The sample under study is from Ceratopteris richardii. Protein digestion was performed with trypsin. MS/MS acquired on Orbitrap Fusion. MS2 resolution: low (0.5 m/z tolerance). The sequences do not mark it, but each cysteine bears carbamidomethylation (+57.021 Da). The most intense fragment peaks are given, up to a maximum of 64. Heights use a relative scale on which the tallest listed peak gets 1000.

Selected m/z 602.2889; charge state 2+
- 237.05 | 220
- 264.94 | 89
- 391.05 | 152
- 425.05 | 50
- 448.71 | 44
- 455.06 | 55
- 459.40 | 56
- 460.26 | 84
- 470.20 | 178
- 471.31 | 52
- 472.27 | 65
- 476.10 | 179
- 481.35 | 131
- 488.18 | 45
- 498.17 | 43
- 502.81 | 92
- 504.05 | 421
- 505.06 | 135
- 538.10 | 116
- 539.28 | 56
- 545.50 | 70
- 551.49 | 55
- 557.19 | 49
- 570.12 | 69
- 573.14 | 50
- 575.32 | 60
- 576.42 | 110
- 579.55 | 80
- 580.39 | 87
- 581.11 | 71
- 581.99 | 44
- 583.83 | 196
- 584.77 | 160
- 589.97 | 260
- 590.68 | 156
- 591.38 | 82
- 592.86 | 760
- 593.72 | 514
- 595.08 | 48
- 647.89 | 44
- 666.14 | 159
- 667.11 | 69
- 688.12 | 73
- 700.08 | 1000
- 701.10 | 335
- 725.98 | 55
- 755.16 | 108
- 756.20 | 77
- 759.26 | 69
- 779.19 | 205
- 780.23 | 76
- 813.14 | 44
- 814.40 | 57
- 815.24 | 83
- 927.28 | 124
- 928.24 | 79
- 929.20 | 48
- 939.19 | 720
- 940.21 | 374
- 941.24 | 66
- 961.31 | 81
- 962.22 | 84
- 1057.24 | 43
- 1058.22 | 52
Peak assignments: 237.05 is a2+; 264.94 is b2+; 425.05 is b3+; 470.20 is y7++; 538.10 is y4+ or b4+; 592.86 is prec-H2O++; 666.14 is y5+ or b5+; 779.19 is y6+; 780.23 is y6+ 13C; 928.24 is b7+; 929.20 is b7+ 13C; 939.19 is y7+; 940.21 is y7+ 13C; 1057.24 is b8+
Candidate: TYCLQYVEK 0.99
Precursor error: -0.8 ppm
Share of listed intensity explained: 33%
Bonds covered: 4 of 8
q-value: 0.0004
Protein: Phosphomannomutase (KP509_29G040100, A0A8T2R658)
Protein positions: 189-197
Organism: Ceratopteris richardii
Measured neutral mass: 1202.563 Da
Stretches of unproven order: T1-Y2, L4-V7